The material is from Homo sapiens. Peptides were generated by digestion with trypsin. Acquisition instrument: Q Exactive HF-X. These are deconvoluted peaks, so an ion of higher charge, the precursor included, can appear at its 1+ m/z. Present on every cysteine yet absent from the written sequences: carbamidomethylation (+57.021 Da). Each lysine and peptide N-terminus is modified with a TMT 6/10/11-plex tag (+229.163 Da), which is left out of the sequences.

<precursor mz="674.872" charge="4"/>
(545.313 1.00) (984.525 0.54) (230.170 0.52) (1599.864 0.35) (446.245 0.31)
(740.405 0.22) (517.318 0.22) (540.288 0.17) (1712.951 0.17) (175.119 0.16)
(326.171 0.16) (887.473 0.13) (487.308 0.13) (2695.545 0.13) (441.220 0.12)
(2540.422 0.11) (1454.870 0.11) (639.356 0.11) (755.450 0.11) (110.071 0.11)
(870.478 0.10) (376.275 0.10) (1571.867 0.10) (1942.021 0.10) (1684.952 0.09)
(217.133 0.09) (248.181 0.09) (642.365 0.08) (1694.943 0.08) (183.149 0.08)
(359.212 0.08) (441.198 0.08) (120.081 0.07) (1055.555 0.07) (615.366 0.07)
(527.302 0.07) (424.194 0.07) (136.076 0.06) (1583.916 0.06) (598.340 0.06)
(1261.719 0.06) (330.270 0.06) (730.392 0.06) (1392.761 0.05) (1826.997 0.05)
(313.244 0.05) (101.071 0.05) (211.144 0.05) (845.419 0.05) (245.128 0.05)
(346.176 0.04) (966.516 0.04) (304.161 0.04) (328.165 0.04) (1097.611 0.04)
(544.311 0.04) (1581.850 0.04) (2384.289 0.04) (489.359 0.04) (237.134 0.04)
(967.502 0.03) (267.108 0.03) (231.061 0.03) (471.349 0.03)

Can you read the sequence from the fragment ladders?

The uncharged mass of the precursor at m/z 674.872 (4+) is 2695.459 Da.

Stepping through the y ions from the C-terminus, beginning from water plus a proton (19.018):
y1 175.119: +156.101 = R
y2 304.161: +129.042 = E
y3 441.220: +137.059 = H
y4 540.288: +99.068 = V
y5 639.356: +99.068 = V
y6 740.405: +101.049 = T
y7 887.473: +147.068 = F
y8 984.525: +97.052 = P
y9 1097.611: +113.086 = L/I
y10 1454.870: +357.259 = K(+229.16)
y11 1583.916: +129.046 = E
y13 1826.997: +243.081 = a gap (could be D + Q, or E + N, or G + W, in either order)
y14 1942.021: +115.024 = D
Last y ion to whole peptide (MH+): 754.45 = a stretch that the mass alone does not identify

Take a proton (1.007) as the start and read the b series from the N-terminus:
b1 359.212: +358.205 = E with the terminal +229.16
b2 446.245: +87.033 = S
b3 545.313: +99.068 = V
b4 642.365: +97.052 = P
b5 755.450: +113.085 = L/I
b6 870.478: +115.028 = D
b? 1599.864: +729.386 = a stretch that the mass alone does not identify
b? 1712.951: +113.087 = L/I

Reading, N- to C-terminus: ESVPLD[gap 243.081]EKLPFTVVHER (unresolved stretches are given as masses). I and L are not distinguished.

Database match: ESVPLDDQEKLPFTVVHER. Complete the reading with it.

243.081: DQ, 243.086 by calculation
Whole peptide: calculated 2695.459 Da, measured 2695.459.

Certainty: 99%
What each peak is: {"immonium Q": 101.07, "immonium H": 110.07, "immonium F": 120.08, "y1": 175.12, "int(PL-CO)": 183.15, "int(PL)": 211.14, "int(PF-CO)": 217.13, "intact tag": 230.17, "int(DD)": 231.06, "int(VH)": 237.13, "int(PF)": 245.13, "int(HE)": 267.11, "y2": 304.16, "int(PLD)": 326.17, "int(PFT-H2O)": 328.17, "int(PFT)": 346.18, "b1": 359.21, "y3-NH3": 424.19, "int(PLDD)": 441.20, "y3": 441.22, "b2": 446.25, "int(KL)": 471.35, "int(EK)": 487.31, "a3": 517.32, "b3-H2O": 527.30, "y4": 540.29, "int(PFTVV)": 544.31, "b3": 545.31, "int(QEK)": 615.37, "y5": 639.36, "b4": 642.37, "int(DQEK)": 730.39, "y6": 740.41, "b5": 755.45, "b6": 870.48, "y7": 887.47, "y8-H2O": 966.52, "b7-H2O": 967.50, "y8": 984.53, "y9": 1097.61, "y10": 1454.87, "a10": 1571.87, "b10-H2O": 1581.85, "y11": 1583.92, "b10": 1599.86, "a11": 1684.95, "b11-H2O": 1694.94, "b11": 1712.95, "y13": 1827.00, "y14": 1942.02}